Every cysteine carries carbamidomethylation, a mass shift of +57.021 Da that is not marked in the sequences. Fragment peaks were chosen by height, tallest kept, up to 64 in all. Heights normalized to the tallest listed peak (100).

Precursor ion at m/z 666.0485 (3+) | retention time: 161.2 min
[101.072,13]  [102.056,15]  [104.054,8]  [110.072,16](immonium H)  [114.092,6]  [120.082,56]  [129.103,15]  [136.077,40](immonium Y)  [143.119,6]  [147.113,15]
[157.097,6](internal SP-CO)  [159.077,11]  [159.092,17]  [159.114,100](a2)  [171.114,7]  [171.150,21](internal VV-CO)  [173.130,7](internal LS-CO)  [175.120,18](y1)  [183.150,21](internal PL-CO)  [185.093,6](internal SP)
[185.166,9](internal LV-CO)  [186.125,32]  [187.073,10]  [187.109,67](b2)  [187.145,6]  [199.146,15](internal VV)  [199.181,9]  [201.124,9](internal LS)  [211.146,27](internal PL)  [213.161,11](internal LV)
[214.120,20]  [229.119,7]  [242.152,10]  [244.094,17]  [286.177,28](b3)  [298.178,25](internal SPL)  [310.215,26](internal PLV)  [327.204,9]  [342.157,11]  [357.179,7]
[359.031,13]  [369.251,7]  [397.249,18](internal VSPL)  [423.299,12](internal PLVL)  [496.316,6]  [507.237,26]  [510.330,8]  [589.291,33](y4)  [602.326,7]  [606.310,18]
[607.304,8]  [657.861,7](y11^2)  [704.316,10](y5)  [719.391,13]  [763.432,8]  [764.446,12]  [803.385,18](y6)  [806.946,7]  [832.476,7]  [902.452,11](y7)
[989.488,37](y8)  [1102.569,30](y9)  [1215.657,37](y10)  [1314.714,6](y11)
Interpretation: SVVVSPLVLLSVVDHYNR (0.99)
Chemical formula: C91H150N24O26
Backbone bonds with an ion: 11 of 17
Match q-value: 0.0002
From protein: 26S proteasome regulatory subunit RPN8 (RPN8, A0A1D8PNA8)
Position in protein: 17-34
Protein's organism: Candida albicans
Observed mass: 1995.124 Da

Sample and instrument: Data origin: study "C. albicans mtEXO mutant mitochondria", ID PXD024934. Biological source: Candida albicans. Enzyme: trypsin. Fragment spectra were generated by HCD and measured on LTQ Orbitrap Elite.